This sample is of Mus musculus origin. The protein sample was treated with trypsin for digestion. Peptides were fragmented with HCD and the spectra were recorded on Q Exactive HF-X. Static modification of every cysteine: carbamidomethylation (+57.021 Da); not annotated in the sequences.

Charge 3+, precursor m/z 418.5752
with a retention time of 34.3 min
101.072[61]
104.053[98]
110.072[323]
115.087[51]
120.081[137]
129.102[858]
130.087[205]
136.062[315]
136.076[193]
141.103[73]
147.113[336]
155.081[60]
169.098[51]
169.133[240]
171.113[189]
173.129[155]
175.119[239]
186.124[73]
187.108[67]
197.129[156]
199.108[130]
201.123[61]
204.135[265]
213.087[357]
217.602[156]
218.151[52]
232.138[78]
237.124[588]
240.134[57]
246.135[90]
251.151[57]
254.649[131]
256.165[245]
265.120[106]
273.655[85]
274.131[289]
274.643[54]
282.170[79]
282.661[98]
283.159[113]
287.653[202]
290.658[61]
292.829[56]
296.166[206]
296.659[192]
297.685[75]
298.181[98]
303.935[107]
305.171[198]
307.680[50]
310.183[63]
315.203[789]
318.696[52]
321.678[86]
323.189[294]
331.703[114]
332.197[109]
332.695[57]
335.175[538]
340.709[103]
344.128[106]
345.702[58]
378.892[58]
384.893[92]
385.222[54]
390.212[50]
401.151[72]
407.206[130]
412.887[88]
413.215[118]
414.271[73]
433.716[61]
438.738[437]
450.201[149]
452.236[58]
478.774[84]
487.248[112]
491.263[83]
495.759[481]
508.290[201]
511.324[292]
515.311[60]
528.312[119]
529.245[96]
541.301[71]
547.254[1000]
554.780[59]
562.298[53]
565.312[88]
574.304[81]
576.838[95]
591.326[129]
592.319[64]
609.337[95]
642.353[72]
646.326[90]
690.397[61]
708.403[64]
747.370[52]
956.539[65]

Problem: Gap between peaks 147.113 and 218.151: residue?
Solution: The gap amounts to 71.038; the matching residue is alanine (A) at residue mass 71.037.

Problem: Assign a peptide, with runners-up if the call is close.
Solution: TPVSEKTPVPAK (confidence 0.99)

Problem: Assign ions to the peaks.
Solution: 129.102 [y1-H2O] | 315.203 [y3] | 147.113 [y1] | 511.324 [y5] | 256.165 [y5++] | 130.087 [y1-NH3] | 171.113 [a2] | 199.108 [b2] | 528.312 [y10++] | 298.181 [b3] | 576.838 [y11++] | 384.893 [y11+++] | 321.678 [b6++] | 478.774 [y9++] | 297.685 [y6-H2O++] | 414.271 [y4] | 642.353 [b6] | 956.539 [y9] | 201.123 [y2-NH3] | 218.151 [y2]
Further peaks fit a co-eluting peptide: KEIHTVPDMGK/3 at m/z 418.89, with 204.135 [y2] | 335.175 [y3] | 450.201 [y4] | 508.290 [b4] | 547.254 [y5] | 609.337 [b5] | 646.326 [y6] | 708.403 [b6] | 747.370 [y7]